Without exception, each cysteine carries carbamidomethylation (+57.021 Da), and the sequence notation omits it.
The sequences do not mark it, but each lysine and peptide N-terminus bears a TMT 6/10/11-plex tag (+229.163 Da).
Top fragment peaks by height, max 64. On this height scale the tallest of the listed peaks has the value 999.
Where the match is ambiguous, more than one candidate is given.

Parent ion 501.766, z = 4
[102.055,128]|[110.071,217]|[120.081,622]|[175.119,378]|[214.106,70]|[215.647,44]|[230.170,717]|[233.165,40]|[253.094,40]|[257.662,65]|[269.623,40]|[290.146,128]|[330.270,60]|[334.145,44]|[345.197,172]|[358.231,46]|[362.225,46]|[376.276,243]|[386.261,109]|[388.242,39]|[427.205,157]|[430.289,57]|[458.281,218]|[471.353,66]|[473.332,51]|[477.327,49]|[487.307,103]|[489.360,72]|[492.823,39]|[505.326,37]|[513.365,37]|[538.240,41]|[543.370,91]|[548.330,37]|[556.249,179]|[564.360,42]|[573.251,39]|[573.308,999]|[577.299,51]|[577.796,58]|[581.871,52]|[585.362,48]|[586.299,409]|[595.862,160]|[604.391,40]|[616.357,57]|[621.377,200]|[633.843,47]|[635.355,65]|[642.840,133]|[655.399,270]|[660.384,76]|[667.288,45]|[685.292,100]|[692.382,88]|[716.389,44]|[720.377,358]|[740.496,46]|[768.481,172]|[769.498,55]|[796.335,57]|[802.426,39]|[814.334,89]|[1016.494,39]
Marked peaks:
| m/z | ion |
|---|---|
| 175.119 | y1 +R |
| 290.146 | y2 +D |
| 427.205 | y3 +H |
| 214.106 | y3 2+ |
| 556.249 | y4 +E |
| 685.292 | y5 +E |
| 814.334 | y6 +E |
| 586.299 | y7 2+ +K |
| 642.840 | y8 2+ +L |
| 345.197 | b1 +D |
| 458.281 | b2 +I |
| 573.308 | b3 +D |
| 720.377 | b4 +F |
| 595.862 | b6 2+ +LK |
| 660.384 | b7 2+ +E |
| 538.240 | y4-H2O |
| 269.623 | y4-H2O 2+ |
| 334.145 | y5-H2O 2+ |
| 577.299 | y7-H2O 2+ |
| 430.289 | a2 |
| 692.382 | a4 |
| 253.094 | internal HD |
| 487.307 | internal KE |
| 102.055 | E immonium |
| 110.071 | H immonium |
| 120.081 | F immonium |
| 230.170 | tag ion |
| 577.796 | y7-H2O 2+ M+1 |
Best candidate: DIDFLKEEEHDR
Match probability: 99%
PTMs: only the fixed ones
Molecular formula: C82[13C]8H140N20[15N]2O29
Monoisotopic mass: 2003.0366 Da
Bonds covered: 11 of 11
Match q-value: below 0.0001
Protein match: Inosine-5'-monophosphate dehydrogenase 2 (Impdh2, E9PU28)

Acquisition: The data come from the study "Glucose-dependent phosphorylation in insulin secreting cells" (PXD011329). Species sampled: Rattus norvegicus. The proteins underwent trypsin digestion. Analysis was carried out on LTQ Orbitrap Elite.